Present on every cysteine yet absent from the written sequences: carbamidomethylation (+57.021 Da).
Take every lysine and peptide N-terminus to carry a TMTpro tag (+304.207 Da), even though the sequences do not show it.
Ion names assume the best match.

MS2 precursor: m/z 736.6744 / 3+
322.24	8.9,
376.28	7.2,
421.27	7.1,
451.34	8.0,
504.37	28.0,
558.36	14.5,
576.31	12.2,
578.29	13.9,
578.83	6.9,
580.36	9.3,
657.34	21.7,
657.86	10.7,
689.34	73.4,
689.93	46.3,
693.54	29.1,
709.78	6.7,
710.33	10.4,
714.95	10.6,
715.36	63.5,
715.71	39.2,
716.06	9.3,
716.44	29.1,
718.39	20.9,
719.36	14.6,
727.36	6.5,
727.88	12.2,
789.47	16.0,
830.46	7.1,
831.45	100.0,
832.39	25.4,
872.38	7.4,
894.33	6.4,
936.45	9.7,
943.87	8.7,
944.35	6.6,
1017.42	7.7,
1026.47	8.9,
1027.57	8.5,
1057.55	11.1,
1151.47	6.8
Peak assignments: 322.24 -> y2; 421.27 -> y3; 558.36 -> y4; 718.39 -> y5; 789.47 -> y6; 936.45 -> y7; 1151.47 -> y9; 576.31 -> y9²⁺; 689.34 -> y11²⁺; 376.28 -> b1; 504.37 -> b2; 831.45 -> b5; 1057.55 -> b7; 710.33 -> b10²⁺; 894.33 -> b13²⁺; 943.87 -> b14²⁺; 1017.42 -> b15²⁺; 832.39 -> b5 13C
Sequence: AQPDDPESQM[Oxidation]ACHVFR
How sure: very high
Alternatives: none
Mods: oxidation on M10 | Monoisotopic mass: 2207.0060 Da | Error: -2.1 ppm | Explained intensity: 50% | Organism: Homo sapiens | Measured neutral mass: 2207.001 Da

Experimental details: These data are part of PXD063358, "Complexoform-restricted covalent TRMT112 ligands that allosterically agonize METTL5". The sample under study is from Homo sapiens. Experimental condition: strain: Ramos; material: cells; extract: streptavidin enrichment of probe-labelled proteins (protein-directed ABPP); method: TMT multiplex, MS3, Orbitrap; multiplexed conditions: DMSO or competitors FWG-1A, FWG-1B, FWG-2A, FWG-2B (50 µM, 3 h) followed by alkyne probes FWG-3A, FWG-3B, FWG-4A, FWG-4B (10 µM, 1 h); fraction: 04. Digested with trypsin. These are CID spectra. Low-resolution MS/MS; allow 0.5 m/z on fragment masses.